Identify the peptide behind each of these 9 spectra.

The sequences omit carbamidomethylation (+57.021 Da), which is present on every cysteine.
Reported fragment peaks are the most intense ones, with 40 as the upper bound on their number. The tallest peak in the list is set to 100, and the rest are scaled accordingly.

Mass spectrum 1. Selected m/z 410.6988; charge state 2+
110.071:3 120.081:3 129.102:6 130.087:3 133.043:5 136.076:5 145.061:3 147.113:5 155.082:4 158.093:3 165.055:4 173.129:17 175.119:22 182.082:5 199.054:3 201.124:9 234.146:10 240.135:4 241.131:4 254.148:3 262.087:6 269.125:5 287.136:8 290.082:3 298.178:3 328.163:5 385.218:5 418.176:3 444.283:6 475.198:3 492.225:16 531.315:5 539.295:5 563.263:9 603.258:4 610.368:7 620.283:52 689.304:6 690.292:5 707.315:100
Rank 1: ISGAGMER
Reliability: 0.90
Modified residues: none
Fragment ions:
- 707.315: y7
- 620.283: y6
- 175.119: y1
- 173.129: a2
- 492.225: y4
- 201.124: b2
- 563.263: y5
- 287.136: y2-NH3
- 689.304: y7-H2O
- 690.292: y7-NH3
- 603.258: y6-NH3
- 240.135: b3-H2O
- 475.198: y4-NH3
- 145.061: internal-SG
- 158.093: y1-NH3
- 418.176: y3-NH3

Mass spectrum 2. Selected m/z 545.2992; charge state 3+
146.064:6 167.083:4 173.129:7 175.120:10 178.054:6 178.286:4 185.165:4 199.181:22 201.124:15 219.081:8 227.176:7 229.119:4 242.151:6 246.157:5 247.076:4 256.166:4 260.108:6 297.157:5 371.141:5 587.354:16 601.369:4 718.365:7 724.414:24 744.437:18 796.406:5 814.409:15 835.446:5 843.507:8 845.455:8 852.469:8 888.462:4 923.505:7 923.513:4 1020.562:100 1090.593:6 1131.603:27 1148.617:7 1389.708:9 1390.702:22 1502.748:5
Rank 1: LLQMQPAQHGEIIR
Reliability: 0.99
Modified residues: none
Fragment ions:
- 1020.562: y9
- 1131.603: y10-NH3
- 724.414: y6
- 1390.702: y12-NH3
- 199.181: a2
- 587.354: y5
- 175.120: y1
- 1389.708: y12-H2O
- 852.469: y7
- 923.505: y8
- 227.176: b2
- 1148.617: y10
- 260.108: internal-QM
- 242.151: internal-LQ
- 297.157: internal-QPA
- 835.446: y7-NH3

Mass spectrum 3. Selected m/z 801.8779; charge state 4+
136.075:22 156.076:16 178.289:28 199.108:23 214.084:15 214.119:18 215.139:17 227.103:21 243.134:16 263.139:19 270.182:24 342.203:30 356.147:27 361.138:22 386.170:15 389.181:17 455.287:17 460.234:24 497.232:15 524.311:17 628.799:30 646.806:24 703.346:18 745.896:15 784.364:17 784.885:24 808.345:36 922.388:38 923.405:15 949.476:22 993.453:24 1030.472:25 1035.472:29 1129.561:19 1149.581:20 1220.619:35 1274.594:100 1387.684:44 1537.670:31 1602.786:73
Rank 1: RPDHPEFNPTTLYVPEEFLNSCTPGMR
Reliability: 0.90
Modified residues: only the fixed ones
Fragment ions:
- 1274.594: b11-H2O
- 1387.684: b12-H2O
- 922.388: y8
- 808.345: y7
- 1537.670: y13
- 1035.472: y9
- 356.147: internal-PEE
- 993.453: b8
- 784.885: b13^2+
- 646.806: b11^2+
- 460.234: y4
- 199.108: internal-PT
- 136.075: immonium Y
- 227.103: internal-PE
- 263.139: internal-YV
- 703.346: b12^2+
- 215.139: internal-TL
- 497.232: b8^2+

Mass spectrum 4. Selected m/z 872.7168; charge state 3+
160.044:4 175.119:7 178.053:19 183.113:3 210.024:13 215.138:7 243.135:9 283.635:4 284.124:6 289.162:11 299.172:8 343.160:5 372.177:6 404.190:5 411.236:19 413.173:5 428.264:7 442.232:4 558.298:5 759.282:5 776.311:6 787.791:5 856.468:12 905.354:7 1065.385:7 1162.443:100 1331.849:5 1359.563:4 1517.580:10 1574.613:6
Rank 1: LEEVTAGTQLGPEEPCEQEDDNR
Reliability: 0.99
Modified residues: only the fixed ones
Fragment ions:
- 1162.443: y9
- 289.162: y2
- 1517.580: y12
- 243.135: b2
- 299.172: internal-QLG
- 215.138: a2
- 905.354: y7
- 1065.385: y8
- 175.119: y1
- 776.311: y6
- 372.177: b3
- 1574.613: y13
- 284.124: internal-GPE
- 759.282: y12^2+
- 787.791: y13^2+
- 404.190: y3

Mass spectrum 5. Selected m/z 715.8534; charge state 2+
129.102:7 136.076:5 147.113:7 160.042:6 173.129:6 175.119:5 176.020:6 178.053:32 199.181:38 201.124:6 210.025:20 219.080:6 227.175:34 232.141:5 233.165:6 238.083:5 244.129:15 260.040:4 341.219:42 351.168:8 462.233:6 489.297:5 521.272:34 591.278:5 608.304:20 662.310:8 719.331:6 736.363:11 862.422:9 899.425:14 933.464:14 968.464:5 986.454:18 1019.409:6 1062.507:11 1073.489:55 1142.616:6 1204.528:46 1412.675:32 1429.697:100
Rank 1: LLMSSYQSPGGYK
Reliability: 0.99
Modified residues: none
Fragment ions:
- 1073.489: y10
- 1204.528: y11
- 199.181: a2
- 227.175: b2
- 521.272: y5
- 608.304: y6
- 986.454: y9
- 899.425: y8
- 736.363: y7
- 147.113: y1
- 129.102: y1-H2O
- 719.331: y7-NH3
- 219.080: internal-MS
- 591.278: y6-NH3
- 136.076: immonium Y

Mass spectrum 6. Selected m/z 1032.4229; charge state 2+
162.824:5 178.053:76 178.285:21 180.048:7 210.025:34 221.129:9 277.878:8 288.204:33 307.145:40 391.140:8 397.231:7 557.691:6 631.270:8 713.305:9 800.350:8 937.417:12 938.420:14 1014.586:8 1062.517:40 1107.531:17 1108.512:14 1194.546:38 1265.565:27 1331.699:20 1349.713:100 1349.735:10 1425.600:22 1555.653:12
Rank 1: FTCTECASGIHSCFVCK
Reliability: 0.90
Modified residues: only the fixed ones
Fragment ions:
- 307.145: y2
- 1194.546: y10
- 1265.565: y11
- 1425.600: y12
- 938.420: y7 isotope
- 937.417: y7
- 713.305: y5
- 221.129: a2
- 800.350: y6
- 391.140: b3-H2O

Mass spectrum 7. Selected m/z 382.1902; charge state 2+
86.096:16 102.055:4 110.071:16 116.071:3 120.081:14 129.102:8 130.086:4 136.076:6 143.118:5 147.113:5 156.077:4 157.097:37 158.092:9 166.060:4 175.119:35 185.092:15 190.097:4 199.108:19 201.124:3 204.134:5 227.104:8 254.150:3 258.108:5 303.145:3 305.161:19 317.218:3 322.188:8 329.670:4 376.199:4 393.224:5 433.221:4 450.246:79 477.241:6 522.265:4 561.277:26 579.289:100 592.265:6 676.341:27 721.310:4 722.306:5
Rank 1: SPEGAFR
Reliability: 0.99
Modified residues: none
Fragment ions:
- 579.289: y5
- 450.246: y4
- 157.097: a2
- 175.119: y1
- 676.341: y6
- 561.277: y5-H2O
- 199.108: internal-PE-CO
- 305.161: y2-NH3
- 185.092: b2
- 120.081: immonium F
- 158.092: y1-NH3
- 227.104: internal-PE
- 322.188: y2
- 258.108: internal-EGA
- 393.224: y3
- 433.221: y4-NH3
- 329.670: y6-H2O^2+
- 376.199: y3-NH3
- 102.055: immonium E

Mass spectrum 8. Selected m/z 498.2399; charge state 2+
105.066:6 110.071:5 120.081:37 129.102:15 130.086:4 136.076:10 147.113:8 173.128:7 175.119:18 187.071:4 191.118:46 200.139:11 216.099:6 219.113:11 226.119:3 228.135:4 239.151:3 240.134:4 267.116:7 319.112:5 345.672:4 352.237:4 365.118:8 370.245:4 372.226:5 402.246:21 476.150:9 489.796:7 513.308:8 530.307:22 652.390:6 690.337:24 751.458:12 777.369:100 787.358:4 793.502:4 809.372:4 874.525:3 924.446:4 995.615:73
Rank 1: AFSCQGGLR
Reliability: 0.99
Modified residues: only the fixed ones
Fragment ions:
- 777.369: y7
- 191.118: a2
- 120.081: immonium F
- 690.337: y6
- 530.307: y5
- 402.246: y4
- 175.119: y1
- 219.113: b2
- 345.672: y6^2+
- 924.446: y8
- 228.135: internal-GGL

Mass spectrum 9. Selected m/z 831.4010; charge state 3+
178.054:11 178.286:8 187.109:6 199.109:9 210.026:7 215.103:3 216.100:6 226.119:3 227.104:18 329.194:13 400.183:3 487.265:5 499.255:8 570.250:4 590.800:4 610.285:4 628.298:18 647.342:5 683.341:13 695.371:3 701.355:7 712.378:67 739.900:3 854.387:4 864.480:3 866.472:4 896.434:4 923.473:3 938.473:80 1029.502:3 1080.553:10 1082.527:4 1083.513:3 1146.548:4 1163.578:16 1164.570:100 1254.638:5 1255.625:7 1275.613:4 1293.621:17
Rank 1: DVSQGTLPSSGAVEPEPEPQGTPGR
Reliability: 0.90
Modified residues: none
Fragment ions:
- 1164.570: y11
- 938.473: y9
- 712.378: y7
- 227.104: internal-EP
- 1293.621: y12
- 329.194: y3
- 683.341: b7-H2O
- 199.109: internal-TP
- 499.255: internal-PSSGAV
- 701.355: b7
- 216.100: internal-SQ
- 187.109: a2
- 487.265: y5
- 570.250: b6-H2O
- 896.434: y18^2+
- 610.285: internal-PEPQGT
- 1082.527: b12-H2O
- 1146.548: y11-H2O
- 1275.613: y12-H2O
- 400.183: internal-PSSGA
- 215.103: b2
- 226.119: internal-PQ

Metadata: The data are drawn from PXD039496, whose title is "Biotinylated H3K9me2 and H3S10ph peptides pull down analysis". The sample analysed here came from Mus musculus. Protein digestion was performed with trypsin. Instrument of acquisition: Orbitrap Fusion Lumos. Note that fragments of known charge are reported as if singly charged.